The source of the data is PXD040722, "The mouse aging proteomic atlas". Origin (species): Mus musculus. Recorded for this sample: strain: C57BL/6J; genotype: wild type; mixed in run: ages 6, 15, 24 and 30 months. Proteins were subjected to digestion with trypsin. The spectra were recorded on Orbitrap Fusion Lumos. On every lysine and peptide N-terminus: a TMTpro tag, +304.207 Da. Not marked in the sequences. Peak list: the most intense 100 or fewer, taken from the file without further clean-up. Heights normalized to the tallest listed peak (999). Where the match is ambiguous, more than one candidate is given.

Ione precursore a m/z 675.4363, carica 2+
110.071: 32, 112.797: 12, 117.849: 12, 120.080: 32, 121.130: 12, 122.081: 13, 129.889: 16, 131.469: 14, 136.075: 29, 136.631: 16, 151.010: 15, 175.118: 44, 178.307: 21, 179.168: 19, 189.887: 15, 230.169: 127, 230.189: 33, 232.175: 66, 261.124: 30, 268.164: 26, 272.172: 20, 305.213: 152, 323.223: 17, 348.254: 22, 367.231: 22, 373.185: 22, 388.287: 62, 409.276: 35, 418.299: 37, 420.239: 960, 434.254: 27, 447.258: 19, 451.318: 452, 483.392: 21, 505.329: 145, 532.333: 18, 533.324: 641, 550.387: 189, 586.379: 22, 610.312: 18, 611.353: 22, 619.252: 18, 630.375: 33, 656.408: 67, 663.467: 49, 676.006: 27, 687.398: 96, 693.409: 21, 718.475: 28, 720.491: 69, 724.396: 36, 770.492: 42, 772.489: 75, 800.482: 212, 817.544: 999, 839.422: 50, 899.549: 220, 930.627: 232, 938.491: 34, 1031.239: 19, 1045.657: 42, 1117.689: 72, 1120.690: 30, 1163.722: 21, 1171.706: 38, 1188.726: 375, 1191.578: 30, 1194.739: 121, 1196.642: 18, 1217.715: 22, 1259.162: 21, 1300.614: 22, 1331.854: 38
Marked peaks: 817.544 y5, 420.239 b1, 533.324 b2, 451.318 y1, 930.627 y6, 899.549 b6, 800.482 b5, 550.387 y2, 305.213 intact tag, 505.329 a2, 687.398 b4, 772.489 a5, 720.491 y4, 663.467 y3, 409.276 y5(2+), 630.375 b3, 268.164 internal IPG, 367.231 internal PGLV
Plausible peptides:
#1 N(+0.98)IPGLVK (confidence 70%)
#2 N(+0.98)IGPLVK (confidence 5%)
The peaks leave doubt about the order of one residue pair.